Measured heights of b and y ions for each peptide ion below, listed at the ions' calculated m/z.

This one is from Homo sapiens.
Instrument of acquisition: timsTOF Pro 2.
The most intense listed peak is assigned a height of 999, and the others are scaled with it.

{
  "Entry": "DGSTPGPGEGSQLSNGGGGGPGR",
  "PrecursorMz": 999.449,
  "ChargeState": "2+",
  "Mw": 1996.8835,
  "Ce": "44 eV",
  "mzs": [329.193, 386.215, 500.258, 614.300, 1270.555, 1386.636],
  "intensities": [744, 595, 999, 312, 539, 411],
  "annotation": ["y3", "y4", "y6", "y8", "b14", "y16"]
}

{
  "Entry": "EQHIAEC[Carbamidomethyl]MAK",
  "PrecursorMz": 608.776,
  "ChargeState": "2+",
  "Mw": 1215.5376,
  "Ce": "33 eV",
  "mzs": [395.167, 508.251, 509.221, 579.289, 638.264, 708.331, 709.301, 822.385, 868.362, 959.444, 1070.439],
  "intensities": [999, 555, 974, 759, 530, 327, 839, 759, 968, 820, 475],
  "annotation": ["b3", "b4", "y4", "b5", "y5", "b6", "y6", "y7", "b7", "y8", "b9"]
}

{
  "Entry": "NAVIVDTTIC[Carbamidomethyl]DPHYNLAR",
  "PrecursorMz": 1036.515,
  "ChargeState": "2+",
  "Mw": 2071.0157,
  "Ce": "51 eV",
  "mzs": [285.156, 359.240, 398.240, 473.283, 497.308, 612.335, 636.346, 713.383, 773.405, 814.430, 870.458, 985.485, 1145.516, 1258.600, 1359.647, 1460.695, 1575.722],
  "intensities": [840, 999, 782, 464, 442, 323, 243, 416, 486, 526, 495, 592, 535, 168, 230, 274, 398],
  "annotation": ["b3", "y3", "b4", "y4", "b5", "b6", "y5", "b7", "y6", "b8", "y7", "y8", "y9", "y10", "y11", "y12", "y13"]
}

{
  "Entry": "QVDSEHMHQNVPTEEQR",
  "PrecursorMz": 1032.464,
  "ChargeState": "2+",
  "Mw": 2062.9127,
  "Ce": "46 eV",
  "mzs": [662.310, 696.295, 759.363, 827.335, 858.432, 964.394, 972.474, 1100.533, 1206.496, 1237.592, 1305.564],
  "intensities": [656, 999, 561, 940, 365, 430, 547, 663, 80, 912, 554],
  "annotation": ["y5", "b6", "y6", "b7", "y7", "b8", "y8", "y9", "b10", "y10", "b11"]
}

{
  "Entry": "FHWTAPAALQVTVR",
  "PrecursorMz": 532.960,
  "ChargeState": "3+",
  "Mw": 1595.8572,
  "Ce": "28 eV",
  "mzs": [285.135, 370.679, 375.235, 471.214, 474.303, 477.790, 572.262, 602.362, 643.299, 715.446, 740.352, 786.483, 811.389, 857.520, 882.426, 995.510],
  "intensities": [345, 999, 157, 292, 663, 794, 436, 580, 807, 331, 371, 310, 380, 39, 414, 227],
  "annotation": ["b2", "b6++", "y3", "b3", "y4", "y9++", "b4", "y5", "b5", "y6", "b6", "y7", "b7", "y8", "b8", "b9"]
}

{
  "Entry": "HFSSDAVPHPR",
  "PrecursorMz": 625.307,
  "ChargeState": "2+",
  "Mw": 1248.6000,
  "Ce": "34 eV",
  "mzs": [285.135, 372.167, 506.283, 605.352, 676.389, 744.331, 841.384, 878.448, 965.480, 1112.548],
  "intensities": [224, 253, 317, 227, 477, 496, 272, 418, 999, 820],
  "annotation": ["b2", "b3", "y4", "y5", "y6", "b7", "b8", "y8", "y9", "y10"]
}

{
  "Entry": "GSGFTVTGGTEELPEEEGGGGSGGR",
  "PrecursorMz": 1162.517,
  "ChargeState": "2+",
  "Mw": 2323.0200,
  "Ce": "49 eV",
  "mzs": [349.151, 376.194, 490.237, 547.258, 549.267, 604.280, 650.314, 707.336, 865.405, 991.408, 994.448, 1088.460, 1123.490, 1201.544, 1236.574, 1674.720],
  "intensities": [717, 257, 509, 460, 288, 484, 337, 772, 496, 588, 227, 999, 300, 502, 233, 257],
  "annotation": ["b4", "y4", "y6", "y7", "b6", "y8", "b7", "b8", "b10", "y11", "b11", "y12", "b12", "y13", "b13", "y18"]
}

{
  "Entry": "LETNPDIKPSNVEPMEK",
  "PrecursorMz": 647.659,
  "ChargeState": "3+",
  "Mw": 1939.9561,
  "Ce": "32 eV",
  "mzs": [243.134, 407.196, 504.249, 515.747, 579.795, 633.291, 636.337, 670.304, 732.360, 742.377, 767.891, 783.388, 799.398, 849.922, 897.933, 914.443, 1030.487, 1158.582, 1698.837],
  "intensities": [527, 584, 540, 143, 646, 333, 520, 384, 343, 479, 245, 214, 449, 999, 364, 374, 544, 296, 31],
  "annotation": ["b2", "y3", "y4", "y9++", "y10++", "y5", "y11++", "b6", "y6", "y13++", "b14++", "b7", "y14++", "y15++", "b16++", "y16++", "y9", "y10", "y15"]
}